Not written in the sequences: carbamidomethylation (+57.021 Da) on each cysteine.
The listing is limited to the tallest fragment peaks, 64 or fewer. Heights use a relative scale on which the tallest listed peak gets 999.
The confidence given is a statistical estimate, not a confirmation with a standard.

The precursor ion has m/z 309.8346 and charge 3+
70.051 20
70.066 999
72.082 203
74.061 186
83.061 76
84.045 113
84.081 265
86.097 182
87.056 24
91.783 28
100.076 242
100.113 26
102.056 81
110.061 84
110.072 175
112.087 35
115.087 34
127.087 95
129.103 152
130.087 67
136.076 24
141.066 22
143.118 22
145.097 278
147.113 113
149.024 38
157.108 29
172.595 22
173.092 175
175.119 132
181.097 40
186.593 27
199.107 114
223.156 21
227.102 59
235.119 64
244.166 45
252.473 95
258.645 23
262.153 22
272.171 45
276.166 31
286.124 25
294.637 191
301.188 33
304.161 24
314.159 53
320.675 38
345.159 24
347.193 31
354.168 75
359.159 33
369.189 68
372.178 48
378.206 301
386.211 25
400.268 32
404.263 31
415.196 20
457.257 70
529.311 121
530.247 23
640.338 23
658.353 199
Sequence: ATPEERPK
P(correct): 99%
Molecular formula: C39H66N12O14
Monoisotopic mass: 926.4821 Da
Precursor error: -0.2 ppm
Share of listed intensity explained: 59%
Bond coverage: 6 of 7
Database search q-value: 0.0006
Precursor neutral mass: 926.482 Da
Stretches of unproven order: A1-T2
Peak labels:
* 70.066 = imm. P
* 74.061 = y1 2+
* 84.045 = imm. E-H2O
* 84.081 = imm. K-NH3
* 102.056 = imm. E
* 112.087 = imm. R-NH3
* 129.103 = y1-H2O
* 130.087 = y1-NH3
* 145.097 = a2
* 147.113 = y1
* 173.092 = b2
* 181.097 = internal-TP-H2O
* 199.107 = internal-TP
* 227.102 = internal-PE
* 244.166 = y2
* 252.473 = y6 3+
* 304.161 = p-NH3 3+
* 320.675 = y5-H2O 2+
* 378.206 = y6 2+
* 400.268 = y3
* 415.196 = internal-EER
* 529.311 = y4
* 640.338 = y5-H2O
* 658.353 = y5

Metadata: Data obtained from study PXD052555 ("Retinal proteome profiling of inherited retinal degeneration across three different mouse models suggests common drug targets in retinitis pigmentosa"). The sample analysed here came from Mus musculus. The sample: material: retina; genotype: Pde6b rd10 homozygous; health: retinitis pigmentosa model; time: postnatal day 38; setting: dark rearing to postnatal day 28, then cyclic light rearing for 9 days; sex: female. Peptides were generated by digestion with trypsin. Acquisition: HCD on Q Exactive.